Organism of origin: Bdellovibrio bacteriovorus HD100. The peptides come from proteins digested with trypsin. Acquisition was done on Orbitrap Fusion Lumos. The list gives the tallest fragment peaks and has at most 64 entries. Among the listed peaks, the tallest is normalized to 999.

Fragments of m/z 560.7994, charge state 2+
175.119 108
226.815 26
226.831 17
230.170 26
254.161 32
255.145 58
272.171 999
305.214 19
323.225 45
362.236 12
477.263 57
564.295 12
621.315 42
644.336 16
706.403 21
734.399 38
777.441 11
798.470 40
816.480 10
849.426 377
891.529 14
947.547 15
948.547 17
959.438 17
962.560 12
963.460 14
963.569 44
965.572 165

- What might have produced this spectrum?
  1. (+304.21)-GDSGIDPR | 99%

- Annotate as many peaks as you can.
  175.12 (y1 +R), 272.17 (y2 +P), 644.34 (y6), 362.24 (b1 +(+304.21)-G), 477.26 (b2 +D), 564.30 (b3 +S), 621.32 (b4 +G), 734.40 (b5 +I), 849.43 (b6 +D), 254.16 (y2-18), 255.15 (y2-17), 706.40 (a5), 305.21 (tag ion)